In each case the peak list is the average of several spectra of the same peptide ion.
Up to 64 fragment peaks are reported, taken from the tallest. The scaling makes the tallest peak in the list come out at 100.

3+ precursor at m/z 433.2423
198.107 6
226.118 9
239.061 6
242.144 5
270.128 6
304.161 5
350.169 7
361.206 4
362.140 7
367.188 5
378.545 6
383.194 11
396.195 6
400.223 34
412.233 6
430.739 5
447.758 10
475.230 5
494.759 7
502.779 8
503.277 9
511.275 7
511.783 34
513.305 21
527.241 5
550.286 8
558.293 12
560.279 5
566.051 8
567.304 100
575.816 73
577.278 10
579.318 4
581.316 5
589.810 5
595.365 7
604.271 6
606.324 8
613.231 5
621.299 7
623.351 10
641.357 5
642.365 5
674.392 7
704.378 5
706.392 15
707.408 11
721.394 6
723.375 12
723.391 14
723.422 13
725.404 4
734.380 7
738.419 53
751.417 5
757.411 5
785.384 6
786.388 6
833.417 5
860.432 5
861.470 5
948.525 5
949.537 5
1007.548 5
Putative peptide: FQQRPQLPQR
Confidence: 0.99
Competing matches: n/a
Molecular formula: C57H92N20O15
Interpreted peaks:
198.107 6 ?
226.118 9 int. PQ
239.061 6 ?
242.144 5 int. QL
270.128 6 ?
304.161 5 ?
350.169 7 ?
361.206 4 y6-NH3++
362.140 7 ?
367.188 5 ?
378.545 6 ?
383.194 11 y3-NH3+
396.195 6 ?
400.223 34 y3+
412.233 6 ?
430.739 5 ?
447.758 10 y7++
475.230 5 ?
494.759 7 ?
502.779 8 ?
503.277 9 y8-NH3++
511.275 7 ?
511.783 34 y8++
513.305 21 y4+
527.241 5 ?
550.286 8 ?
558.293 12 ?
560.279 5 b4+
566.051 8 ?
567.304 100 y9-NH3++
575.816 73 y9++
577.278 10 ?
579.318 4 ?
581.316 5 ?
589.810 5 ?
595.365 7 ?
604.271 6 ?
606.324 8 ?
613.231 5 ?
621.299 7 ?
623.351 10 ?
641.357 5 y5+
642.365 5 ?
674.392 7 ?
704.378 5 ?
706.392 15 ?
707.408 11 ?
721.394 6 y6-NH3+
723.375 12 ?
723.391 14 ?
723.422 13 ?
725.404 4 ?
734.380 7 ?
738.419 53 y6+
751.417 5 ?
757.411 5 ?
785.384 6 b6+
786.388 6 ?
833.417 5 ?
860.432 5 ?
861.470 5 ?
948.525 5 ?
949.537 5 ?
1007.548 5 ?

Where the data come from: Origin (species): Zea mays. These are CID spectra.